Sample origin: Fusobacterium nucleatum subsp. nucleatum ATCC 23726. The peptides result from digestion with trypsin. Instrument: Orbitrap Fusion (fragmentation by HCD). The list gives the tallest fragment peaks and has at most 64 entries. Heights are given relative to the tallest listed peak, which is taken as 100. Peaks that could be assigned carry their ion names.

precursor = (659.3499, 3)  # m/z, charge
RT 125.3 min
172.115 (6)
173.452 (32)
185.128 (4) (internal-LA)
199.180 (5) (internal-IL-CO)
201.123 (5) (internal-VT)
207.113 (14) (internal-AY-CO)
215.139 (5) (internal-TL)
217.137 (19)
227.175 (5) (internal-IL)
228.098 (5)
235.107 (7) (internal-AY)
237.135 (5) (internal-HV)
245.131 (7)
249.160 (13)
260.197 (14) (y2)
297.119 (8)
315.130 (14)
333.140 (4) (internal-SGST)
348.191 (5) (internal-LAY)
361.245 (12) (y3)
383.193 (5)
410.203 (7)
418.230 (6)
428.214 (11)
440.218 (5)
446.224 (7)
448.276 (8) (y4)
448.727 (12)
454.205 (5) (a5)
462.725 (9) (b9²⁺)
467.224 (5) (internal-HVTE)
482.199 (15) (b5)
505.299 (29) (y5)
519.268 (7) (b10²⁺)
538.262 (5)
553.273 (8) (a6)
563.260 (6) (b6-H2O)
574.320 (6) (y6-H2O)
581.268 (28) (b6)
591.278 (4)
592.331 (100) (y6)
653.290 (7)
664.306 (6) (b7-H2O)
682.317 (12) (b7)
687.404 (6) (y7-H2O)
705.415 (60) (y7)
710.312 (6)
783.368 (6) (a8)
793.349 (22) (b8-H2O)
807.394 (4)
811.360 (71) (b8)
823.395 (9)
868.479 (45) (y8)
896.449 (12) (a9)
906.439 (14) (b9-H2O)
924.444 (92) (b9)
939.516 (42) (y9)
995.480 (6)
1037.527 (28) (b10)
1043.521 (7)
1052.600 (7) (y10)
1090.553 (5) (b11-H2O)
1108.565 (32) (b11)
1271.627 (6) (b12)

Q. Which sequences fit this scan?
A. TGN[+0.9840]AHVTEILAYLSGSTLK
Confidence: fairly high, 90%
Next best: none in contention

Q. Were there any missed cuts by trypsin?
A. The peptide contains none.

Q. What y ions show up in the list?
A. y2, y3, y4, y5, y6, y7, y8, y9 and y10.

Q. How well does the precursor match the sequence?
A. Theory gives m/z 659.3494; the error is then +0.8 ppm.